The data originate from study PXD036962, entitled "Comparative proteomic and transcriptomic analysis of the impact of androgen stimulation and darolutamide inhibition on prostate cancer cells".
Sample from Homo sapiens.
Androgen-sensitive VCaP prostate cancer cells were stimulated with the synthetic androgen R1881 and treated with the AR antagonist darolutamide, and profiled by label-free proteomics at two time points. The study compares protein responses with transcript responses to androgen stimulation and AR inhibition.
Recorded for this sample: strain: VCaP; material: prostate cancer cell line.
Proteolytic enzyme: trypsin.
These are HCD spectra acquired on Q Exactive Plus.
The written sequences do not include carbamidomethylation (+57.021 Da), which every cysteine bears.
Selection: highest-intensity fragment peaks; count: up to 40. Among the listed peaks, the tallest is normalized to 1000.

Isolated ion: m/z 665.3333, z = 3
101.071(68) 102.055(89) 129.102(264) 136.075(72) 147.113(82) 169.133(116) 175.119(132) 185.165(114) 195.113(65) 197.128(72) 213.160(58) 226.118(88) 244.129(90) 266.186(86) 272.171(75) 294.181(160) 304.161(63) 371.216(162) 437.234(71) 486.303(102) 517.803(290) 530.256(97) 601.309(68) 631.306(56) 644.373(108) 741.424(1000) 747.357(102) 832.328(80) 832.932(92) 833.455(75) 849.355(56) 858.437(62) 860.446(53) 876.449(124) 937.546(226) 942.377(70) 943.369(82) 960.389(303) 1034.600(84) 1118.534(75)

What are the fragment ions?
m/z 175.119: y1+ +R
m/z 486.303: y4+ +PTL
m/z 294.181: y5++ +T
m/z 644.373: y6+ +G
m/z 741.424: y7+ +P
m/z 371.216: y7++
m/z 937.546: y9+ +PV
m/z 1034.600: y10+ +P
m/z 517.803: y10++
m/z 244.129: b2+ +KD
m/z 832.328: b7+
m/z 960.389: b8+ +Q
m/z 226.118: b2-H2O+
m/z 942.377: b8-H2O+
m/z 943.369: b8-NH3+
m/z 169.133: internal PV-CO
m/z 195.113: internal PP
m/z 197.128: internal PV
m/z 101.071: Imm-Q
m/z 102.055: Imm-E

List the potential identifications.
KDNEESEQPPVPGTPTLR - high

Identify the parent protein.
ATP-binding cassette sub-family C member 4 (ABCC4, O15439), residues 633 to 650.

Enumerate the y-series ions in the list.
y1, y4, y5, y6, y7, y9 and y10.

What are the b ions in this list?
b2, b7 and b8.